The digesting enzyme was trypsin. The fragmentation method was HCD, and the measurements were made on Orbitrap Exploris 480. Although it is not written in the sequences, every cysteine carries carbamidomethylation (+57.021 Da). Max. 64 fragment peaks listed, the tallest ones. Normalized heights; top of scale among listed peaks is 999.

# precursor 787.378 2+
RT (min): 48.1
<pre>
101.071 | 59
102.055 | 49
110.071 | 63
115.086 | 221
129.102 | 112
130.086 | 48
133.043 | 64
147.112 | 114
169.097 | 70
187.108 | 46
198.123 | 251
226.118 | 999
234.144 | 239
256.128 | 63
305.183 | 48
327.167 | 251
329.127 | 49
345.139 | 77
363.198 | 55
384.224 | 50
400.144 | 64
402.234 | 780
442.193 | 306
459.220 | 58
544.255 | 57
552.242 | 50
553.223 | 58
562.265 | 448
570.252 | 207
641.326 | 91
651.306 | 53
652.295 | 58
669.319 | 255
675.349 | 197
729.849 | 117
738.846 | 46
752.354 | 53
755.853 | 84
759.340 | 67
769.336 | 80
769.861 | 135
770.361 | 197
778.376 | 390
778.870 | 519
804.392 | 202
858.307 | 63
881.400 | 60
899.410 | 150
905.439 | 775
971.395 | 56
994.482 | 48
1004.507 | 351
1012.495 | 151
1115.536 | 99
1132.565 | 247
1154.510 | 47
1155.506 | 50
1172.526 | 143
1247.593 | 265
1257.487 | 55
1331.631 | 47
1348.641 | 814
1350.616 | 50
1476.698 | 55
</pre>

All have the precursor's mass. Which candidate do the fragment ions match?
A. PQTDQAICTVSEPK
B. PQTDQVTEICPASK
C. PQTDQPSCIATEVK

Answer: B
Match counts for b and y ions: 11 for A, 23 for B and 11 for C.

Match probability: 99%
Fragment assignments: 147.112 = y1; 234.144 = y2; 305.183 = y3; 402.234 = y4; 562.265 = y5; 675.349 = y6; 804.392 = y7; 905.439 = y8; 1004.507 = y9; 1132.565 = y10; 1247.593 = y11; 1348.641 = y12; 1476.698 = y13; 738.846 = y13++; 226.118 = b2; 327.167 = b3; 442.193 = b4; 570.252 = b5; 669.319 = b6; 770.361 = b7; 899.410 = b8; 1012.495 = b9; 1172.526 = b10; 129.102 = y1-H2O; 130.086 = y1-NH3; 384.224 = y4-H2O; 544.255 = y5-H2O; 1115.536 = y10-NH3; 729.849 = y13-H2O++; 552.242 = b5-H2O; 553.223 = b5-NH3; 651.306 = b6-H2O; 652.295 = b6-NH3; 752.354 = b7-H2O; 881.400 = b8-H2O; 994.482 = b9-H2O; 1154.510 = b10-H2O; 1155.506 = b10-NH3; 198.123 = a2; 641.326 = a6; 778.376 = precursor-H2O++; 778.870 = precursor-NH3++; 169.097 = int. PA; 256.128 = int. PAS; 329.127 = int. CPA; 345.139 = int. QTD; 101.071 = imm(Q); 102.055 = imm(E); 133.043 = imm(C(cam))